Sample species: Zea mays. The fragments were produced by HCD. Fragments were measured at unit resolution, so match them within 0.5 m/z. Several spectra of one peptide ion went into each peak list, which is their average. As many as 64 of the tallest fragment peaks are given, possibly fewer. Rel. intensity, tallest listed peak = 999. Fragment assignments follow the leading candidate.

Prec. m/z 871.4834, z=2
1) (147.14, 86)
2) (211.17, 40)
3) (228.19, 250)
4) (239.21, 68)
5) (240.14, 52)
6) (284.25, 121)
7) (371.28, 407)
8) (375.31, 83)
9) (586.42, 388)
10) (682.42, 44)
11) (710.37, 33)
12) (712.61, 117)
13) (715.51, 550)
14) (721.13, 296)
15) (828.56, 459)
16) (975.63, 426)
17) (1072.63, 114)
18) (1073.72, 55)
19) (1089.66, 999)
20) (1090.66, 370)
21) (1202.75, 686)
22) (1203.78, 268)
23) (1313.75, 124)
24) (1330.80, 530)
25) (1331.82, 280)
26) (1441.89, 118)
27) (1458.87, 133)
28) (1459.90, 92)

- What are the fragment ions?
  284.25: b_3; 371.28: y_3; 586.42: y_5; 715.51: y_6; 721.13: y_12-H2O++; 828.56: y_7; 975.63: y_8; 1072.63: y_9-NH3; 1073.72: y_9-NH3 isotope; 1089.66: y_9; 1090.66: y_9 isotope; 1202.75: y_10; 1203.78: y_10 isotope; 1313.75: y_11-NH3; 1330.80: y_11; 1331.82: y_11 isotope; 1441.89: y_12-NH3; 1458.87: y_12; 1459.90: y_12 isotope

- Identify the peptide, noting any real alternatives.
  LAVQQLNFIESQPVR, 99%

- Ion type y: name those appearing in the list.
  y3, y5, y6, y7, y8, y9, y10, y11 and y12.